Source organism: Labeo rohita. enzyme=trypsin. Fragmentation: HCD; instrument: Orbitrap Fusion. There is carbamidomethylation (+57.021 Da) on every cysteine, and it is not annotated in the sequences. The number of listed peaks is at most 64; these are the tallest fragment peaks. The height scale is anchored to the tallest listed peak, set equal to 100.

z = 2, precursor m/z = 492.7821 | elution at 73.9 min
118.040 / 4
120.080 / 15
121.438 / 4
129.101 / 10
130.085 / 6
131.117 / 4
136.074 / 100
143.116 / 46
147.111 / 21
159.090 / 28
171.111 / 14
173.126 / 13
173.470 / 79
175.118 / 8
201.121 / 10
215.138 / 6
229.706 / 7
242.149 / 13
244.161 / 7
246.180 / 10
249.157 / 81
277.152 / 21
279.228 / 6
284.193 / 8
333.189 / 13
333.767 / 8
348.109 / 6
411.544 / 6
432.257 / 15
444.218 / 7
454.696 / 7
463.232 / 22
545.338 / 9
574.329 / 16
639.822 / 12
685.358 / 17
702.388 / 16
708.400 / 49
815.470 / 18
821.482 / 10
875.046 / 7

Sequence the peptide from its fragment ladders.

The precursor ion (m/z 492.7821, charge 2+) has a neutral mass of 983.550 Da.

The y ions, taken from the C-terminus, build up from water plus a proton (19.018):
y1 147.111: +128.093 = K
y2 246.180: +99.069 = V
y3 432.257: +186.077 = W
y4 545.338: +113.081 = L/I
y5 708.400: +163.062 = Y
y6 821.482: +113.082 = L/I
MH+ exceeds the last y ion by 163.07, corresponding to Y

Result: YIYLWVK, 983.548 Da (calculated). Telling L from I takes more than these masses.

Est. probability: 0.99
Fragment assignments:
imm. Y	136.074
a2	249.157
y5	708.400
imm. W	159.090
int YLW	463.232
b2	277.152
y1	147.111
y3	432.257
y6	821.482
y2	246.180
y1-H2O	129.101
y4	545.338
y1-NH3	130.085